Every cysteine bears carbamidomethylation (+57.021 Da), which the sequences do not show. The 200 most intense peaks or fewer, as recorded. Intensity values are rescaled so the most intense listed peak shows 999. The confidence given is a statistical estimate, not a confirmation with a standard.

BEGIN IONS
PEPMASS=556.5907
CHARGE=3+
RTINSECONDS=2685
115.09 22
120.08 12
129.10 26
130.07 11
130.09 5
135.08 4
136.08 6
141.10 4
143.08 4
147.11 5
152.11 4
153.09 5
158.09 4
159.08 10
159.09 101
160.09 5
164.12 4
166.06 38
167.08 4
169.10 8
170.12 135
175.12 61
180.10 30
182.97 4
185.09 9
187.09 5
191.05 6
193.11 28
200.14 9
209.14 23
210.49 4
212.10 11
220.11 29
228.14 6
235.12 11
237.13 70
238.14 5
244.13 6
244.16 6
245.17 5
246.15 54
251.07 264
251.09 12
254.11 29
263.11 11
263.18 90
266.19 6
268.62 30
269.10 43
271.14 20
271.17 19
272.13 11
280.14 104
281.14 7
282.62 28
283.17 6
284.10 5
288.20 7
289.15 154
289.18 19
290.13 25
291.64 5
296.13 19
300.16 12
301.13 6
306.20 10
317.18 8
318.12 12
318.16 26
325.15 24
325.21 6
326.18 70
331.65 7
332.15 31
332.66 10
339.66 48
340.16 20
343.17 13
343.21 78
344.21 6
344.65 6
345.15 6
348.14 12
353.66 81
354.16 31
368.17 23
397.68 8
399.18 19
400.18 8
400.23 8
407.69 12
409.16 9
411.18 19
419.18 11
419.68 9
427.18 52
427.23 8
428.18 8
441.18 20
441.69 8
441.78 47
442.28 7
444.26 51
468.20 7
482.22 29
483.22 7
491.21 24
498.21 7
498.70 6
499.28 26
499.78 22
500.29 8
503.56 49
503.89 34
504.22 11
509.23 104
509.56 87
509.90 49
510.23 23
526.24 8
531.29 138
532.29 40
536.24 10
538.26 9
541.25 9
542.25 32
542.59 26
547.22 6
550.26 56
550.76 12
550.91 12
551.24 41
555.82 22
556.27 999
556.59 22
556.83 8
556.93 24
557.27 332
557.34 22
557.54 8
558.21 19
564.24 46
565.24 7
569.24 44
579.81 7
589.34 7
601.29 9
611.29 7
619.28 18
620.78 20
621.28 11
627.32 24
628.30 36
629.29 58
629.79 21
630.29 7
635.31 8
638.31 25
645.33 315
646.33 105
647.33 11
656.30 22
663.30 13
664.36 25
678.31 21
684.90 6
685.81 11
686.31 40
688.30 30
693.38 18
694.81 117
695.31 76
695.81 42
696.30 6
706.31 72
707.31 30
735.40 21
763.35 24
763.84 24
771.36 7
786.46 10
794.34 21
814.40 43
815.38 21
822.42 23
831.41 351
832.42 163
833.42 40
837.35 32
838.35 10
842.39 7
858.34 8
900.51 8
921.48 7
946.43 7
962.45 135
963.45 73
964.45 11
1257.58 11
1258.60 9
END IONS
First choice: (carb)-VHMGTHMWNSTPAR - 99%
Modifications: carbamylation on the N-terminus
Molecular formula: C70H106N24O20S2
Theoretical neutral mass: 1666.7457 Da
Precursor mass error: +2.8 ppm
Share of listed intensity explained: 45%
Cleavages seen: 12 of 13
From protein: Sal-like protein 1 (SALL1, Q9NSC2)
Taxon: Homo sapiens
Precursor neutral mass: 1666.750 Da
Labelled peaks:
115.09 → a1
141.10 → PA-CO internal
143.08 → b1
158.09 → y1-NH3
159.09 → imm(W)
160.09 → imm(W) isotope
169.10 → PA internal
175.12 → y1
280.14 → b2
281.14 → b2 isotope
290.13 → MW-CO internal
296.13 → GTH internal
301.13 → WN internal
318.12 → MW internal
326.18 → y3-NH3
343.21 → y3
344.21 → y3 isotope
344.65 → b6-H2O++
353.66 → b6++
354.16 → b6++ isotope
400.18 → NSTP internal
407.69 → y7-NH3++
411.18 → b3
419.18 → b7++
419.68 → b7++ isotope
427.18 → HMGT internal
427.23 → y4-NH3
428.18 → HMGT internal isotope
444.26 → y4
468.20 → b4
509.23 → y13+++
509.56 → y13+++ isotope
509.90 → y13+++ 2nd isotope
510.23 → y13+++ 3rd isotope
531.29 → y5
541.25 → y9-H2O++
550.26 → y9++
550.76 → y9++ isotope
550.91 → p-NH3+++
551.24 → b5-H2O
556.59 → p+++
620.78 → y11-NH3++
621.28 → y11-NH3++ isotope
627.32 → y6-H2O
628.30 → y6-NH3
629.29 → y11++
645.33 → y6
646.33 → y6 isotope
678.31 → a6
685.81 → y12-H2O++
686.31 → y12-NH3++
688.30 → b6-H2O
694.81 → y12++
695.31 → y12++ isotope
695.81 → y12++ 2nd isotope
706.31 → b6
707.31 → b6 isotope
763.35 → y13++
763.84 → y13++ isotope
831.41 → y7
832.42 → y7 isotope
833.42 → y7 2nd isotope
837.35 → b7
838.35 → b7 isotope
962.45 → y8
963.45 → y8 isotope
1257.58 → y11

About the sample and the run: The sample was sourced from Homo sapiens. The sample: strain: U2OS; treatment: untreated; time: 0 h; extract: His10-SUMO-2 conjugate purification (denaturing). Protease for the digest: trypsin. Fragmentation used: HCD.